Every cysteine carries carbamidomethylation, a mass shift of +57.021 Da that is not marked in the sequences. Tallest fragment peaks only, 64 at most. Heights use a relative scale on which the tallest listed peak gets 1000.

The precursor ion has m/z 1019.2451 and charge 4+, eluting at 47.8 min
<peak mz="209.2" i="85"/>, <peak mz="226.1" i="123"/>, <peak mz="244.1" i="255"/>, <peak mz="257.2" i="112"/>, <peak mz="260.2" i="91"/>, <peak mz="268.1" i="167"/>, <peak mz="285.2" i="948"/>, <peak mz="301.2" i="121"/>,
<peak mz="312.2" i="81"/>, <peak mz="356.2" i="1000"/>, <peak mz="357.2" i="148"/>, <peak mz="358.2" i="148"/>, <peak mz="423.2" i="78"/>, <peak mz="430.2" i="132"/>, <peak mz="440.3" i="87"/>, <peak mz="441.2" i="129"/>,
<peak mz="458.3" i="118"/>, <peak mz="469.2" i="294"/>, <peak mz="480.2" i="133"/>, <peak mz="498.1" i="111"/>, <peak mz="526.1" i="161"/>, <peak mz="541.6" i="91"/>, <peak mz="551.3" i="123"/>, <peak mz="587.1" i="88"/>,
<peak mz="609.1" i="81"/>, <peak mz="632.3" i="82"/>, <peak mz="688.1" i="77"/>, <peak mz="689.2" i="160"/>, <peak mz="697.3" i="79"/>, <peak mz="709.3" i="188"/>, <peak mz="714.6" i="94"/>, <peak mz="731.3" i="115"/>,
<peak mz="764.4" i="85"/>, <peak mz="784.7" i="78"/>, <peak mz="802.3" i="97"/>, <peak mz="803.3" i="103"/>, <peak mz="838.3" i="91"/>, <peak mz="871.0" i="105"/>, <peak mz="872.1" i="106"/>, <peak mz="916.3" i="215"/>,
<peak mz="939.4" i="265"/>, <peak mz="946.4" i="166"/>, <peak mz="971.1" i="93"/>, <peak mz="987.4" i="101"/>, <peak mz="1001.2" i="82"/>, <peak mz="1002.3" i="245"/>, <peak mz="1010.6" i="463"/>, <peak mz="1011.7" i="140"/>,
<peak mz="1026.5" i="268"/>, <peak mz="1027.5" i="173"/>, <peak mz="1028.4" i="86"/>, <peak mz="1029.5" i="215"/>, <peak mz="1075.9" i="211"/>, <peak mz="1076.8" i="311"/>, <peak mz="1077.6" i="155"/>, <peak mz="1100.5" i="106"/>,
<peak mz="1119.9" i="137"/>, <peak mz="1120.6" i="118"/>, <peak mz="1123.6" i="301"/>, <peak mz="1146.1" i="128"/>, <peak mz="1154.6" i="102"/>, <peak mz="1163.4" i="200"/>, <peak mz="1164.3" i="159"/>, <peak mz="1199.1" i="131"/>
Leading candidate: GENELTATASTDNGTTDASSPITVTLDQEKPELTLDNPK (good)
Modified residues: none
Chemical formula: C169H277N45O71
Theoretical neutral mass: 4072.9448 Da
Precursor error: +1.6 ppm
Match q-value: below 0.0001
Neutral mass: 4072.951 Da
Stretches of unproven order: G1-N3, L5-D17, S20-P21, T23-V24, T25-E29, P31-N37, P38-K39
Ions assigned:
<peak mz="209.2" i="85"/> [?], <peak mz="226.1" i="123"/> [y2-H2O], <peak mz="244.1" i="255"/> [y2], <peak mz="257.2" i="112"/> [?], <peak mz="260.2" i="91"/> [?], <peak mz="268.1" i="167"/> [?], <peak mz="285.2" i="948"/> [?], <peak mz="301.2" i="121"/> [b3],
<peak mz="312.2" i="81"/> [?], <peak mz="356.2" i="1000"/> [?], <peak mz="357.2" i="148"/> [?], <peak mz="358.2" i="148"/> [?], <peak mz="423.2" i="78"/> [?], <peak mz="430.2" i="132"/> [b4], <peak mz="440.3" i="87"/> [?], <peak mz="441.2" i="129"/> [?],
<peak mz="458.3" i="118"/> [?], <peak mz="469.2" i="294"/> [?], <peak mz="480.2" i="133"/> [?], <peak mz="498.1" i="111"/> [?], <peak mz="526.1" i="161"/> [b5-NH3], <peak mz="541.6" i="91"/> [?], <peak mz="551.3" i="123"/> [?], <peak mz="587.1" i="88"/> [?],
<peak mz="609.1" i="81"/> [?], <peak mz="632.3" i="82"/> [?], <peak mz="688.1" i="77"/> [?], <peak mz="689.2" i="160"/> [?], <peak mz="697.3" i="79"/> [b7-H2O], <peak mz="709.3" i="188"/> [?], <peak mz="714.6" i="94"/> [?], <peak mz="731.3" i="115"/> [?],
<peak mz="764.4" i="85"/> [?], <peak mz="784.7" i="78"/> [?], <peak mz="802.3" i="97"/> [?], <peak mz="803.3" i="103"/> [?], <peak mz="838.3" i="91"/> [?], <peak mz="871.0" i="105"/> [y15^2], <peak mz="872.1" i="106"/> [?], <peak mz="916.3" i="215"/> [?],
<peak mz="939.4" i="265"/> [?], <peak mz="946.4" i="166"/> [?], <peak mz="971.1" i="93"/> [y17^2], <peak mz="987.4" i="101"/> [?], <peak mz="1001.2" i="82"/> [?], <peak mz="1002.3" i="245"/> [?], <peak mz="1010.6" i="463"/> [b21^2], <peak mz="1011.7" i="140"/> [?],
<peak mz="1026.5" i="268"/> [y9], <peak mz="1027.5" i="173"/> [y9 isotope], <peak mz="1028.4" i="86"/> [?], <peak mz="1029.5" i="215"/> [?], <peak mz="1075.9" i="211"/> [?], <peak mz="1076.8" i="311"/> [?], <peak mz="1077.6" i="155"/> [?], <peak mz="1100.5" i="106"/> [?],
<peak mz="1119.9" i="137"/> [y20^2], <peak mz="1120.6" i="118"/> [?], <peak mz="1123.6" i="301"/> [?], <peak mz="1146.1" i="128"/> [?], <peak mz="1154.6" i="102"/> [y10], <peak mz="1163.4" i="200"/> [y21^2], <peak mz="1164.3" i="159"/> [?], <peak mz="1199.1" i="131"/> [y22^2]

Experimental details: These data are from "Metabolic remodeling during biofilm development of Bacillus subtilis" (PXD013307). The sample material stems from Bacillus subtilis subsp. subtilis NCIB 3610 = ATCC 6051 = DSM 10. Protein digestion was performed with trypsin. Method used for fragmentation: HCD. Fragment masses are of low resolution, good to about 0.5 m/z.